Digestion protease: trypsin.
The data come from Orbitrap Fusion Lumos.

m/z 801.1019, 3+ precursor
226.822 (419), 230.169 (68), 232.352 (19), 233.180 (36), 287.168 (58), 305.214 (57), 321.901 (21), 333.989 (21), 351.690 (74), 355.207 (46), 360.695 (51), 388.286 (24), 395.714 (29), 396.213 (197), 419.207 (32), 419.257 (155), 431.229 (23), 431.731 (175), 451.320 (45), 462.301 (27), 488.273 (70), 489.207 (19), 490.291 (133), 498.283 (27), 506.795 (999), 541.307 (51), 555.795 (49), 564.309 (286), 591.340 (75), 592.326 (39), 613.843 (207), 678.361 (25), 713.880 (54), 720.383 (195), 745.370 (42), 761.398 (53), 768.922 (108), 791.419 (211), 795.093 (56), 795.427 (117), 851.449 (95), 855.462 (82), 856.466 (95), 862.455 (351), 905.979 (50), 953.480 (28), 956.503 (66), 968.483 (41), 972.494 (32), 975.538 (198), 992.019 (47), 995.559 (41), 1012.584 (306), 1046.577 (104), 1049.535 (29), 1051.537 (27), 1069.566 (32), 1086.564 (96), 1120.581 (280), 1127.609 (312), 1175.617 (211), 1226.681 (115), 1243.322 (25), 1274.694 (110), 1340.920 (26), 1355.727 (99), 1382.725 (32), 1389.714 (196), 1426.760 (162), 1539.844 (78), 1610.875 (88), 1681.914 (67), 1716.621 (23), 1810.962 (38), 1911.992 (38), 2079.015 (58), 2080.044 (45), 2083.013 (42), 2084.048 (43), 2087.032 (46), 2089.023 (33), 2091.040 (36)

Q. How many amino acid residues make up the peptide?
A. 16 residues in total.

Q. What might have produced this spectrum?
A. (tmtpro)-NATEAALAEVN(deam)NQYK(tmtpro)R, probability 0.99

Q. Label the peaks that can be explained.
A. 1012.584 y_5, 506.795 y_5++, 1127.609 y_6, 564.309 y_6++, 1226.681 y_7, 613.843 y_7++, 1355.727 y_8, 678.361 y_8++, 1426.760 y_9, 713.880 y_9++, 1539.844 y_10, 1610.875 y_11, 1681.914 y_12, 1810.962 y_13, 905.979 y_13++, 1911.992 y_14, 956.503 y_14++, 992.019 y_15++, 419.257 b_1, 490.291 b_2, 591.340 b_3, 720.383 b_4, 791.419 b_5, 862.455 b_6, 975.538 b_7, 1046.577 b_8, 1175.617 b_9, 1274.694 b_10, 1389.714 b_11, 995.559 y_5-NH3, 498.283 y_5-NH3++, 555.795 y_6-NH3++, 462.301 a_2, 795.093 parent-H2O+++, 795.427 parent-NH3+++, 305.214 tag ion

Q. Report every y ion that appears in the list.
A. y5, y6, y7, y8, y9, y10, y11, y12, y13, y14 and y15.

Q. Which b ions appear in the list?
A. b1, b2, b3, b4, b5, b6, b7, b8, b9, b10 and b11.

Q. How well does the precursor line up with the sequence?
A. Error -2.3 ppm vs. calculated m/z 801.1038.

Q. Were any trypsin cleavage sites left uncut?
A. Cleavage was missed after K15, for a total of 1.